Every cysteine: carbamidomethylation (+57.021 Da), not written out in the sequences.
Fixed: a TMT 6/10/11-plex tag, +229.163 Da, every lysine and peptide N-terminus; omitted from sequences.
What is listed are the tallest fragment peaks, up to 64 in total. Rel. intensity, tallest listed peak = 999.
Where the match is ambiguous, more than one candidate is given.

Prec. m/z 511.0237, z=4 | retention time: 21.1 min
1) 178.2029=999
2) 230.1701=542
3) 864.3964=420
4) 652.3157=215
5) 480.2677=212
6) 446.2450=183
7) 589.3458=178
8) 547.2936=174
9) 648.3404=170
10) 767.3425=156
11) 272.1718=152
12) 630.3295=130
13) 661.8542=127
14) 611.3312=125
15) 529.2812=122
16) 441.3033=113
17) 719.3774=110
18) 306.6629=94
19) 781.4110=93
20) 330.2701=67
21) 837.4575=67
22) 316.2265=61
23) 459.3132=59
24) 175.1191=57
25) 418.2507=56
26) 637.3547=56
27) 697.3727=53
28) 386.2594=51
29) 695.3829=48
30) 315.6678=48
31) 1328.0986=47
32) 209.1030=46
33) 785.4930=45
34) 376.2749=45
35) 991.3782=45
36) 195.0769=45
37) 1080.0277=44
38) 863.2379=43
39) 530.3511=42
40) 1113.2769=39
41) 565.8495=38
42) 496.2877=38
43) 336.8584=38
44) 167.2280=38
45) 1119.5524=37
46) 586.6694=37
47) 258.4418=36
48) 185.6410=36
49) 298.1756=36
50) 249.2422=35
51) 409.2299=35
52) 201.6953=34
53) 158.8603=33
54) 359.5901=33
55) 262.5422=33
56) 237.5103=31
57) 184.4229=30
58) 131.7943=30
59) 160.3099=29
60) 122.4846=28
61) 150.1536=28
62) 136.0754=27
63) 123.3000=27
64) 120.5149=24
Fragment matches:
175.1191,y1
272.1718,y2
409.2299,y3
480.2677,y4
652.3157,y6
767.3425,y7
864.3964,y8
611.3312,y9(2+)
661.8542,y10(2+)
697.3727,y11(2+)
446.2450,b2
547.2936,b3
648.3404,b4
719.3774,b5
589.3458,b7(2+)
695.3829,b9(2+)
781.4110,b11(2+)
529.2812,b3-H2O
630.3295,b4-H2O
418.2507,a2
209.1030,int. AH
441.3033,int. TK-H2O
459.3132,int. TK
530.3511,int. ATK
230.1701,cleaved tag
Leading candidate: SETTATKPDGDAHPR 99%
Modified residues: only the fixed ones; Formula: C80[13C]8H143N23[15N]2O30; Calculated mass: 2040.0642 Da; Error: +0.7 ppm; Protein match: Cdc42 effector protein 5 (Cdc42ep5, Q9Z0X0); Position in protein: 114-128; Organism: Mus musculus; Measured neutral mass: 2040.066 Da

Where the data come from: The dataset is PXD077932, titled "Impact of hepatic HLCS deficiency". Organism: Mus musculus. The sample: run type: fraction series; material: liver; genotype: Hlcs floxed; time: 24 h fasted; tmt mix: eGFP-injected control and iCre-injected Hlcs liver knockout; fraction: 21. The protein sample was treated with trypsin for digestion. The spectra come from Orbitrap Fusion Lumos, and fragmentation was by HCD.